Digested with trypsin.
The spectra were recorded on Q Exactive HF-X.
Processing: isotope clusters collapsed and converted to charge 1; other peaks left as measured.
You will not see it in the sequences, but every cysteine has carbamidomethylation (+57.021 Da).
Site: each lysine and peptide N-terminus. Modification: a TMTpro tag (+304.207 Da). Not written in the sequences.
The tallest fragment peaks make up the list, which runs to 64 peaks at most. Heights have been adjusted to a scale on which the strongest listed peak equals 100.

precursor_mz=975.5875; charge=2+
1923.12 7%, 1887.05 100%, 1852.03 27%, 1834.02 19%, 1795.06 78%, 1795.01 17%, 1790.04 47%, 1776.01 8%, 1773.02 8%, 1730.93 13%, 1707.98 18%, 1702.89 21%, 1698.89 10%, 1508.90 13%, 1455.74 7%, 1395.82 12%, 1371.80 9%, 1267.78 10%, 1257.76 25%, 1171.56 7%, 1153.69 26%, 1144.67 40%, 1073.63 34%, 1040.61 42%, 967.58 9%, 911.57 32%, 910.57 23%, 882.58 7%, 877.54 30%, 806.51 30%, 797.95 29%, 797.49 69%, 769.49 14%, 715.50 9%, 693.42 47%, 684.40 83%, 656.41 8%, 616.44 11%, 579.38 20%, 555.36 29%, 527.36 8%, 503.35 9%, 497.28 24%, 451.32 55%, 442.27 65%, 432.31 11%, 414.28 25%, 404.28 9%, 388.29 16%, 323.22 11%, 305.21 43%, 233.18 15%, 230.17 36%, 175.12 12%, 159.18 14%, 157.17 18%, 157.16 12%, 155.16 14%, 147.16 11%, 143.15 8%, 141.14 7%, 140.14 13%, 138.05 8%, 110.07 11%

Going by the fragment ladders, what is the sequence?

For the precursor at m/z 975.5875 in charge state 2+, the neutral mass is 1949.160 Da.

y series, C-terminal end first, starting from the mass of water plus a proton (19.018):
y1 451.32: +432.30 = K(+304.21)
y2 579.38: +128.06 = Q
y3 693.42: +114.04 = N
y4 806.51: +113.09 = L/I
y5 877.54: +71.03 = A
y6 1040.61: +163.07 = Y
y7 1153.69: +113.08 = L/I
y9 1395.82: +242.13 = perhaps E + L/I (order unknown)
y10 1508.90: +113.08 = L/I
Last y -> MH+ (whole peptide): 441.27 = H with the terminal +304.21

Reading the b ions from the N-terminus, with a proton (1.007) as the start:
b1 442.27: +441.26 = H with the terminal +304.21
b2 555.36: +113.09 = L/I
b3 684.40: +129.04 = E
b4 797.49: +113.09 = L/I
b5 910.57: +113.08 = L/I
b6 1073.63: +163.06 = Y
b7 1144.67: +71.04 = A
b8 1257.76: +113.09 = L/I
b9 1371.80: +114.04 = N
Gap from the last b ion to MH+ - H2O: 560.36 = perhaps K(+304.21) + Q (order unknown)

The matching peptide is HLEIIYAINQK; 1949.160 Da is its calculated mass. Caveat: nothing in these steps tells L from I.

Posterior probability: 0.99
Explained peaks: H immonium (110.07) | tag ion (305.21) | a1 (414.28) | b1 (442.27) | y1 (451.32) | a2 (527.36) | b2 (555.36) | y2 (579.38) | a3 (656.41) | b3 (684.40) | y3 (693.42) | a4 (769.49) | b4 (797.49) | y4 (806.51) | y5 (877.54) | a5 (882.58) | b5 (910.57) | y6 (1040.61) | b6 (1073.63) | b7 (1144.67) | y7 (1153.69) | b8 (1257.76) | b9 (1371.80) | y9 (1395.82) | y10 (1508.90)